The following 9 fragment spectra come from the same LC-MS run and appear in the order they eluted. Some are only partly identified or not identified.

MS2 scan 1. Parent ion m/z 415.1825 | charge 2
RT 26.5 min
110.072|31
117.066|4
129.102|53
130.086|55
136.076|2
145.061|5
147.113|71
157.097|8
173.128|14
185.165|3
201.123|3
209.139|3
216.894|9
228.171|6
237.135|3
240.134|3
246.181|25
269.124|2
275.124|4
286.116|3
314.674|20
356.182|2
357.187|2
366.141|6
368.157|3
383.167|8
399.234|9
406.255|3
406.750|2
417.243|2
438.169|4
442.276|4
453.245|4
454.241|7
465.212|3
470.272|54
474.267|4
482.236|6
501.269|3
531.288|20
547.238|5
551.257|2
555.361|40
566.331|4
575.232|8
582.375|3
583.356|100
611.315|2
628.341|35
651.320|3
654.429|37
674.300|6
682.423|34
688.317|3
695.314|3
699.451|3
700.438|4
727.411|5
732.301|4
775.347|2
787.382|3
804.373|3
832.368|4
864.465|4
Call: unassigned

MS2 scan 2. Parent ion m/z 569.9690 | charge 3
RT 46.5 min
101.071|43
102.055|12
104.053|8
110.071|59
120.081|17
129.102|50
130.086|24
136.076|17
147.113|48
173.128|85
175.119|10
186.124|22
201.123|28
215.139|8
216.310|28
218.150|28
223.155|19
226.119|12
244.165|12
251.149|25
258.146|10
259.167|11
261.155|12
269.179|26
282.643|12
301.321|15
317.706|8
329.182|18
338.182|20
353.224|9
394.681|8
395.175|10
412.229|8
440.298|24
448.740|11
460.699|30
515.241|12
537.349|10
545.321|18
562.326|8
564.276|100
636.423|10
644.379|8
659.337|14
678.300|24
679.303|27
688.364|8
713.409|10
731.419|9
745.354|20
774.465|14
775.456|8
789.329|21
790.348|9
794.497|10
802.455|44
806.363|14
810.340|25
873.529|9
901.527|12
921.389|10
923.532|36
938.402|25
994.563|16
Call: FRQIVSAVQYCHQK picked at isotope +1
Match confidence: 90%
Explained intensity: 39%
Order not shown by the fragments: F1-I4, H12-Q13
What each peak is: {"101.071": "imm. Q", "110.071": "imm. H", "120.081": "imm. F", "129.102": "y1-18", "130.086": "y1-17", "136.076": "imm. Y", "147.113": "y1", "258.146": "y2-17", "395.175": "y6-17^2+", "412.229": "y3", "515.241": "y4", "545.321": "b4", "644.379": "b5", "678.300": "y5", "679.303": "y5 13C", "713.409": "b6-18", "731.419": "b6", "774.465": "a7", "789.329": "y6-17", "802.455": "b7", "806.363": "y6", "873.529": "a8", "901.527": "b8"}

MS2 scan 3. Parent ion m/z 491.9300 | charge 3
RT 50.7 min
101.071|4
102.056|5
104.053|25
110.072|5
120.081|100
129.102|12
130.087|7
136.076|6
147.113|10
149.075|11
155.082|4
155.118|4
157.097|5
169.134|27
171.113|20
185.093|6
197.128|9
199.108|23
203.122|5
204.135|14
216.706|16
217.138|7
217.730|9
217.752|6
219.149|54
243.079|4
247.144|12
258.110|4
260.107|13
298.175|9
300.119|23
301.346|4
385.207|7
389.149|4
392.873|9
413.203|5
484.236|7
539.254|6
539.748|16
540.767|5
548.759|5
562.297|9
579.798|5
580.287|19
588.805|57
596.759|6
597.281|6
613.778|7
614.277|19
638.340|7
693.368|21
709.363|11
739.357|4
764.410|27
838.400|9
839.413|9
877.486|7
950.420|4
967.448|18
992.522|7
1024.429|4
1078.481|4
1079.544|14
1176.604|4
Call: TPVPSDIAISRSCK
Match confidence: 99%
Precursor error: +1.7 ppm
Explained intensity: 36%
Source protein: C-1-tetrahydrofolate synthase, cytoplasmic (Mthfd1, Q922D8)
Species: Mus musculus
Order not shown by the fragments: T1-P2, S10-C13
What each peak is: {"129.102": "y1-18", "130.087": "y1-17", "147.113": "y1", "171.113": "a2", "199.108": "b2", "298.175": "b3", "300.119": "int(PSD)", "392.873": "y11^3+", "413.203": "int(PSDI)", "579.798": "y11-18^2+", "580.287": "y5", "588.805": "y11^2+", "597.281": "b6", "638.340": "y12^2+", "693.368": "y6", "764.410": "y7", "877.486": "y8", "992.522": "y9", "1079.544": "y10", "1176.604": "y11"}

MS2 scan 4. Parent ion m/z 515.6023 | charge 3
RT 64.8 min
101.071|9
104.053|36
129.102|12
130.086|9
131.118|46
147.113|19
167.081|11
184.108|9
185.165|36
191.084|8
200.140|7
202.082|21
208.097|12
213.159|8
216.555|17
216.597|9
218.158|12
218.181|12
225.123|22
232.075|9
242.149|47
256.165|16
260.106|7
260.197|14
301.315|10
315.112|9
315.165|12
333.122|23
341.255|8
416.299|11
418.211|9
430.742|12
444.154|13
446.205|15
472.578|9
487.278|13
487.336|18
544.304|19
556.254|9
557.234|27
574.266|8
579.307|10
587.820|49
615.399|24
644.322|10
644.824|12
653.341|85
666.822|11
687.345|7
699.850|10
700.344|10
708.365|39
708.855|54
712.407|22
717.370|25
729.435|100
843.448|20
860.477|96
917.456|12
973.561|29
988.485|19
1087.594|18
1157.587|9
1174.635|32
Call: LVCAGLADMARPAEK
Match confidence: 50%
What each peak is: {"104.053": "imm. M", "129.102": "y1-18", "130.086": "y1-17", "147.113": "y1", "185.165": "a2", "213.159": "b2", "666.822": "y13^2+", "699.850": "b14^2+", "917.456": "y8", "988.485": "y9"}

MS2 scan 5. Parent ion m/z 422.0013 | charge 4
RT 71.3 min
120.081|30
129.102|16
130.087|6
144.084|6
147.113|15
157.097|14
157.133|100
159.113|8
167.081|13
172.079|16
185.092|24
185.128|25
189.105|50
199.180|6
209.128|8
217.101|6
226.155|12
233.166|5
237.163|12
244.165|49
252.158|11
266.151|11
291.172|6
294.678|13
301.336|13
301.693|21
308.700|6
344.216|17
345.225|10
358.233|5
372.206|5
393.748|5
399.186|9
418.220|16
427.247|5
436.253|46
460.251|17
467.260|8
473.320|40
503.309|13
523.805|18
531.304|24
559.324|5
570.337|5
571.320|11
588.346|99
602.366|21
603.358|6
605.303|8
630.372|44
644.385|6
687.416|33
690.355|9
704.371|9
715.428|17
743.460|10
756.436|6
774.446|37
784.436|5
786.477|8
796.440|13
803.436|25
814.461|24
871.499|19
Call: ALFNRLVPSVN[Deamidated]GIRK
Match confidence: 99%
Precursor error: -1.4 ppm
Explained intensity: 55%
Source protein: C-1-tetrahydrofolate synthase, cytoplasmic (Mthfd1, Q922D8)
Species: Mus musculus
Order not shown by the fragments: A1-L2, F3-L6, G12-R14
What each peak is: {"120.081": "imm. F", "129.102": "y1-18", "130.087": "y1-17", "147.113": "y1", "157.097": "int(PS-28)", "157.133": "a2", "167.081": "int(PS-18)", "185.092": "int(PS)", "185.128": "b2", "237.163": "y4^2+", "291.172": "y8^3+", "294.678": "y5^2+", "399.186": "int(PSVN[Deamidated])", "418.220": "int(FNR)", "427.247": "y8-18^2+", "436.253": "y8^2+", "473.320": "y4", "531.304": "int(LFNR)", "571.320": "y5-17", "588.346": "y5", "687.416": "y6", "715.428": "b6", "756.436": "y7-18", "774.446": "y7", "871.499": "y8"}

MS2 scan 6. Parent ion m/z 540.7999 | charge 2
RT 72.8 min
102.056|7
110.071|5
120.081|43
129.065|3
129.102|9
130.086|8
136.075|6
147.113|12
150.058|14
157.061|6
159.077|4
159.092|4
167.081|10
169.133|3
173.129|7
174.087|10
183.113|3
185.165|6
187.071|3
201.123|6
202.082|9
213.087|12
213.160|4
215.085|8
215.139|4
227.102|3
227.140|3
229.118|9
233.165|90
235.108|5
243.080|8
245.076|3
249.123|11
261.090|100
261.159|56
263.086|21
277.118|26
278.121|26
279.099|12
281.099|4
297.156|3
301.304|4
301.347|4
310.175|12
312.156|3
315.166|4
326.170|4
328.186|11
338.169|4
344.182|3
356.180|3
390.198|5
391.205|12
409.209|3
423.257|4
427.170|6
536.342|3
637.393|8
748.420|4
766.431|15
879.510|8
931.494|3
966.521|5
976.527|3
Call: NSLETLLYK
Match confidence: 90%
Precursor error: -1.0 ppm
Explained intensity: 17%
Source protein: Breakpoint cluster region protein (Bcr, Q6PAJ1)
Species: Mus musculus
Order not shown by the fragments: N1-S2
What each peak is: {"102.056": "imm. E", "129.102": "y1-18", "130.086": "y1-17", "136.075": "imm. Y", "147.113": "y1", "174.087": "a2", "202.082": "b2", "297.156": "b3-18", "310.175": "y2", "315.166": "b3", "423.257": "y3", "536.342": "y4", "637.393": "y5", "748.420": "y6-18", "766.431": "y6", "879.510": "y7"}

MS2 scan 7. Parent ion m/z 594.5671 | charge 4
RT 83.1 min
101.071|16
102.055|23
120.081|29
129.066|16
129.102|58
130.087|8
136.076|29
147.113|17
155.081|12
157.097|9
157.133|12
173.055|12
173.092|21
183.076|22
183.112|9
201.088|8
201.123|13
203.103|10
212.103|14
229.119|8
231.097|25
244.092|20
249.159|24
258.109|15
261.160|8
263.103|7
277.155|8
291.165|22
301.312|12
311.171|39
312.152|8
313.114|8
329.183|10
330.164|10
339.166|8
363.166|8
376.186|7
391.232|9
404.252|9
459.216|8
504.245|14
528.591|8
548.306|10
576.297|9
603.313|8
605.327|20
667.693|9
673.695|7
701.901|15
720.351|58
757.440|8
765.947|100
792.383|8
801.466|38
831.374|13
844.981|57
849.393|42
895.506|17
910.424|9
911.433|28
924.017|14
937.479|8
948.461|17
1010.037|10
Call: EAGVGN[Deamidated]GTSAPVRLPFSGFRVQK
Match confidence: 90%
Precursor error: -0.0 ppm
Explained intensity: 42%
Source protein: m7GpppX diphosphatase (Dcps, Q9DAR7)
Species: Mus musculus
Order not shown by the fragments: E1-A2, G5-N6, P11-Q22
What each peak is: {"101.071": "imm. Q", "102.055": "a1", "120.081": "imm. F", "129.102": "y1-18", "130.087": "y1-17", "147.113": "y1", "173.092": "a2", "183.076": "b2-18", "201.088": "b2", "258.109": "b3", "339.166": "b4-18", "673.695": "y19^3+", "757.440": "y13-17^2+", "765.947": "y13^2+", "801.466": "y14^2+", "844.981": "y15^2+", "895.506": "y16^2+", "924.017": "y17^2+", "1010.037": "y19^2+"}

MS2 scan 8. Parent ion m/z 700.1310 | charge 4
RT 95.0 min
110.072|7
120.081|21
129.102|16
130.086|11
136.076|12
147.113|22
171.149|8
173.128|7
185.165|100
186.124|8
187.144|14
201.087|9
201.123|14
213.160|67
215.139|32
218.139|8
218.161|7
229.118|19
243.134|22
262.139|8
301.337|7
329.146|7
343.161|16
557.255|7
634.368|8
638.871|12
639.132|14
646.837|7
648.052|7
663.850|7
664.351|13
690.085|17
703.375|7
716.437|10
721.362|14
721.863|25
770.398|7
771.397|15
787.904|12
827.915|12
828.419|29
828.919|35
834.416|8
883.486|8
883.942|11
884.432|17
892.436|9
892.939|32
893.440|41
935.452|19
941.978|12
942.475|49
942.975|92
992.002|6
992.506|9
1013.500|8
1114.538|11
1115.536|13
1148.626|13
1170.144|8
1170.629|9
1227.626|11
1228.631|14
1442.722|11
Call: LETLSLNNNHLRELPSTFGQLSALK picked at isotope +2
Match confidence: 45%
Competing matches: LETLSLNNN[Deamidated]HLRELPSTFGQLSALK picked at isotope +1, 10%; LETLSLN[Deamidated]NNHLRELPSTFGQLSALK picked at isotope +1, 10%; LETLSLNN[Deamidated]NHLRELPSTFGQLSALK picked at isotope +1, 10%
What each peak is, taking the likeliest candidate: {"110.072": "imm. H", "120.081": "imm. F", "129.102": "y1-18", "130.086": "y1-17", "147.113": "y1", "201.123": "y4-17^2+", "215.139": "a2", "243.134": "b2", "703.375": "b12^2+", "716.437": "y7", "1148.626": "y11", "1170.144": "y21^2+"}

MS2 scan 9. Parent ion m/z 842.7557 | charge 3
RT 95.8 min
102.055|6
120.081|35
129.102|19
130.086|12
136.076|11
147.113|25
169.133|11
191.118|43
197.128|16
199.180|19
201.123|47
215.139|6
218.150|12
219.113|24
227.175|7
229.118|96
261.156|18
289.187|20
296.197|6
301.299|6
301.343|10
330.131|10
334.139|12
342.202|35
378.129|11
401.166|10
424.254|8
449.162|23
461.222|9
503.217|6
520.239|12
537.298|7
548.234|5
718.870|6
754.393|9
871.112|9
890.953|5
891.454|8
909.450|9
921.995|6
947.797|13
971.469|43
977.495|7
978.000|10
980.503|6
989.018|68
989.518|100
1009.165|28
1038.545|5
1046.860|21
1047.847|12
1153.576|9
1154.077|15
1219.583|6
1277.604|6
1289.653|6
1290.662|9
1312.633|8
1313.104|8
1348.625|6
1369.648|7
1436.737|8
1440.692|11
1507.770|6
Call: AFDDVPVVQIYSSRDLEESINK picked at isotope +2
Match confidence: 90%
Explained intensity: 52%
Source protein: CLIP-associating protein 1 (Clasp1, Q80TV8)
Species: Mus musculus
Order not shown by the fragments: A1-F2, P6-V7, V8-Q9, Y11-I20
What each peak is: {"102.055": "imm. E", "120.081": "imm. F", "129.102": "y1-18", "130.086": "y1-17", "136.076": "imm. Y", "147.113": "y1", "191.118": "a2", "219.113": "b2", "261.156": "y2", "296.197": "int(VPV)", "330.131": "int(DDV)", "334.139": "b3", "378.129": "int(FDD)", "424.254": "int(PVVQ)", "449.162": "b4", "520.239": "a5", "548.234": "b5", "890.953": "y15^2+", "891.454": "y15^2+ 13C", "971.469": "b9", "980.503": "y17-17^2+", "989.018": "y17^2+", "989.518": "y17^2+ 13C", "1038.545": "y18^2+", "1153.576": "y20^2+", "1154.077": "y20^2+ 13C", "1440.692": "y12"}

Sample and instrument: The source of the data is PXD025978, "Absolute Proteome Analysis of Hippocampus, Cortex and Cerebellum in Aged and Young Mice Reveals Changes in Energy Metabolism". Sample origin: Mus musculus. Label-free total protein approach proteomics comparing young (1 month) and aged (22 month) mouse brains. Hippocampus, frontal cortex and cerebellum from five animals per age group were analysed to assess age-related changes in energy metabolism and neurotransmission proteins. Recorded for this sample: strain: C57BL/10J; extract: SDS lysate, MED FASP LysC and trypsin digest. Digest: trypsin. Which instrument and fragmentation? Q Exactive HF and HCD.